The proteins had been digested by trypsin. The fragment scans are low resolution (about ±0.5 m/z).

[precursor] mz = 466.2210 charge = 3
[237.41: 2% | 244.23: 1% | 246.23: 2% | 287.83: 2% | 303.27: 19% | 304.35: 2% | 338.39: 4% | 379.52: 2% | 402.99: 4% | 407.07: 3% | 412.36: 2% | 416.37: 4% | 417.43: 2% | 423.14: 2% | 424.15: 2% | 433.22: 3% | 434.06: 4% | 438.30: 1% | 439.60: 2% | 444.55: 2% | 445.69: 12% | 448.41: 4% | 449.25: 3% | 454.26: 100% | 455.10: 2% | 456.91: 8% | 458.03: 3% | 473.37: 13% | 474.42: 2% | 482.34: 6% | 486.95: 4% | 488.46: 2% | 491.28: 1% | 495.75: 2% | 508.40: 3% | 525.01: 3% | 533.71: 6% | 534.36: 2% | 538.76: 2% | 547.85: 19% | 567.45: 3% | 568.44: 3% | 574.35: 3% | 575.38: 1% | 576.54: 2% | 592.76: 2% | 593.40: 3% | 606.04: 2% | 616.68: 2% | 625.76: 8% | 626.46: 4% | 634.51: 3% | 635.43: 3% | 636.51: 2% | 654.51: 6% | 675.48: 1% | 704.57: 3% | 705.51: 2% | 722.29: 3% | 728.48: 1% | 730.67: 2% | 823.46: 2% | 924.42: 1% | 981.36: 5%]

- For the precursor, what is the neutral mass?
  1395.641 Da [(m/z − 1.00728) × 3].

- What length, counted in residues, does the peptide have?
  13 residues long.

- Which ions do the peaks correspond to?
  246.23 [y2]; 303.27 [y3]; 416.37 [y4]; 473.37 [y5]; 574.35 [y6]; 287.83 [y6^2]; 338.39 [y7^2]; 593.40 [b5]; 722.29 [b6]; 412.36 [b7^2]; 981.36 [b9]; 547.85 [b10^2]; 625.76 [y11-H2O^2]; 474.42 [y5+i]; 575.38 [y6+i]

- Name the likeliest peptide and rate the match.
  AGDYWETTGLGAR
Posterior probability: 99%

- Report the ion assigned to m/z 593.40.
  The identity of the m/z 593.40 peak is b5: the first 5 residues (AGDYW), charge 1+.